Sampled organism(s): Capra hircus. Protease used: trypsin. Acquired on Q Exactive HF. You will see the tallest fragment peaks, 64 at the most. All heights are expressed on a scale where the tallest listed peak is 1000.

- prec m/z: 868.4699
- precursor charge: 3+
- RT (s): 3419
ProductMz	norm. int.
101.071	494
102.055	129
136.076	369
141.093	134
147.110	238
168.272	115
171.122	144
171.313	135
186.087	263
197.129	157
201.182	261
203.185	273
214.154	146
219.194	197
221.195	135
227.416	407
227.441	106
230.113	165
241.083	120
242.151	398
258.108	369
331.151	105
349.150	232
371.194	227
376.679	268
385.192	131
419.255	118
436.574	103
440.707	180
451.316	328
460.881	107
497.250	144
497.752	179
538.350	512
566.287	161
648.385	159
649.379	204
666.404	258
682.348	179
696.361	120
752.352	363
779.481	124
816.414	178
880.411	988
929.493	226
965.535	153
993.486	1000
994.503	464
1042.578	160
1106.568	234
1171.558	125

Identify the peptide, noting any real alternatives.
(itraq8)-NM(ox)ADQIIQEIYGQIQSK(itraq8) 0.99

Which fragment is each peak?
y1 451.316
y2 538.350
y3 666.404
y4 779.481
b1 419.255
b2 566.287
b4 752.352
b5 880.411
b6 993.486
b7 1106.568
y3-H2O 648.385
y3-NH3 649.379
b5-CH4SO 816.414
b6-CH4SO 929.493
b7-CH4SO 1042.578
internal-YGQ 349.150
imm(Q) 101.071
imm(E) 102.055
imm(Y) 136.076

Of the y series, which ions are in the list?
y1, y2, y3 and y4.